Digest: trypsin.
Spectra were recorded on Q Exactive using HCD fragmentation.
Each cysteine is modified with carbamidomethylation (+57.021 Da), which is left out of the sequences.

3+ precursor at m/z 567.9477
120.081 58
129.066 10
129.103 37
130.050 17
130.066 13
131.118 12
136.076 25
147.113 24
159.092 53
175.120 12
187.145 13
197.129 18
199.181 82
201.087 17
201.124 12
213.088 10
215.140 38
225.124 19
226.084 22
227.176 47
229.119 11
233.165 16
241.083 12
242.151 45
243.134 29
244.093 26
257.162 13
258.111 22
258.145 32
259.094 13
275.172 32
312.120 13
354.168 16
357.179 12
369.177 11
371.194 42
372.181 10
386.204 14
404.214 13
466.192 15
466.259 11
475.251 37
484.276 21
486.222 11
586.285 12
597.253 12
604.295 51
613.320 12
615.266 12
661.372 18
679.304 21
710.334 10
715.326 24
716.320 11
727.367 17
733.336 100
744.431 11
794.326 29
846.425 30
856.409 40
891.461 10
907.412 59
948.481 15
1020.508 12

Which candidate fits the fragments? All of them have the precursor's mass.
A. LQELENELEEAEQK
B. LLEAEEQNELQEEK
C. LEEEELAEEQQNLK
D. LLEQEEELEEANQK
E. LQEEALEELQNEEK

LQELENELEEAEQK, labeled A.

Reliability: 99%
Assignments: 147.113 = y1 | 275.172 = y2 | 404.214 = y3 | 475.251 = y4 | 604.295 = y5 | 733.336 = y6 | 846.425 = y7 | 242.151 = b2 | 371.194 = b3 | 484.276 = b4 | 613.320 = b5 | 727.367 = b6 | 856.409 = b7 | 129.103 = y1-H2O | 257.162 = y2-H2O | 258.145 = y2-NH3 | 386.204 = y3-H2O | 586.285 = y5-H2O | 715.326 = y6-H2O | 225.124 = b2-NH3 | 354.168 = b3-NH3 | 710.334 = b6-NH3 | 201.087 = internal EA | 215.140 = internal EL-CO | 226.084 = internal EN-H2O | 241.083 = internal EE-H2O | 243.134 = internal EL | 244.093 = internal EN | 258.111 = internal QE | 259.094 = internal EE | 357.179 = internal LEN | 486.222 = internal ELEN